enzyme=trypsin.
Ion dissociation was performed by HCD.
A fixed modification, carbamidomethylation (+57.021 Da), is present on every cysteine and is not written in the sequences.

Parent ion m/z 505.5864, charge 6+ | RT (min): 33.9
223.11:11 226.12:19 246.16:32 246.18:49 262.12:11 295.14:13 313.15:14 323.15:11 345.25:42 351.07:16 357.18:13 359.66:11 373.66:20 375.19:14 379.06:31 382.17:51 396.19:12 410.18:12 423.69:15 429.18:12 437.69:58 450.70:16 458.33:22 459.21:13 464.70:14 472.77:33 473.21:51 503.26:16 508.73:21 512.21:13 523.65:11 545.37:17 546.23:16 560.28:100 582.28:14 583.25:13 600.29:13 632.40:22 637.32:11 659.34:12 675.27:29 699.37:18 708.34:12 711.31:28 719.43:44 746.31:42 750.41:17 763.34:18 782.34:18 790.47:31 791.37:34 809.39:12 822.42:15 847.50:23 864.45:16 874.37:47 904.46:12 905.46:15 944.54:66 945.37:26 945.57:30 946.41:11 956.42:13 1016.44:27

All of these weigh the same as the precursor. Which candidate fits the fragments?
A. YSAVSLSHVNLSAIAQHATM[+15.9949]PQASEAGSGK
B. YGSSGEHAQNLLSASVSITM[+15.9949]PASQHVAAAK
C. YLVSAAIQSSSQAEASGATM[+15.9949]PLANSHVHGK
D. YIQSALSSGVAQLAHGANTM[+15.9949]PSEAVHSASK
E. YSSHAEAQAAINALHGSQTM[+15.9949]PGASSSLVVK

E (YSSHAEAQAAINALHGSQTM[+15.9949]PGASSSLVVK).

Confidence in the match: high, 99%
Assigned peaks: a2 223.11, int PGA 226.12, y2 246.18, int PGAS 313.15, y3 345.25, b7 2+ 373.66, int HGSQ 410.18, b8-NH3 2+ 429.18, b8 2+ 437.69, y4 458.33, b9-NH3 2+ 464.70, y10 2+ 472.77, b9 2+ 473.21, b10 2+ 508.73, y5 545.37, b5 546.23, y6 632.40, b6 675.27, y7 719.43, b7 746.31, y8 790.47, b8 874.37, y10 944.54, b10 1016.44